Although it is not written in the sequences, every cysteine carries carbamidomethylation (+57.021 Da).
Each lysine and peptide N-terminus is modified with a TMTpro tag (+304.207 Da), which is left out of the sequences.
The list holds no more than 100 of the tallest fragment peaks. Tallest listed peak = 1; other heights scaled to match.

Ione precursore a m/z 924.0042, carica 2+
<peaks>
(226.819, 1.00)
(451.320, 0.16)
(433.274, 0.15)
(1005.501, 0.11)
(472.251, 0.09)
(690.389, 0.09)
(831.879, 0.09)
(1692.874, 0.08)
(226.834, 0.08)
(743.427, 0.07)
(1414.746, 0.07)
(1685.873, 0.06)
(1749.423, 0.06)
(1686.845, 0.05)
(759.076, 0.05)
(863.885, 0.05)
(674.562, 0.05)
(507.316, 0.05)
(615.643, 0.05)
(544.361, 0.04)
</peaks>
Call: QWAWEVEYK
Chance of being right: 0.99
Mods: only the fixed ones | Error: +1.5 ppm | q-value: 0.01 | Residues whose order the peaks leave open: W2-A3, W4-V6, E7-Y8
Assignments:
m/z 433.274: b1
m/z 451.320: y1
m/z 690.389: b3
m/z 743.427: y3
m/z 1414.746: y8

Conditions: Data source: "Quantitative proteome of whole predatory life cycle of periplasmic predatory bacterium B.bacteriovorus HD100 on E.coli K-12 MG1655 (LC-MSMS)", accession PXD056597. Organism: Bdellovibrio bacteriovorus HD100. Conditions of this sample: strain: HD100 and K-12 MG1655; material: cell pellet; genotype: wild type; medium: Ca/HEPES buffer. Proteins were digested with trypsin. The instrument used was Orbitrap Fusion Lumos.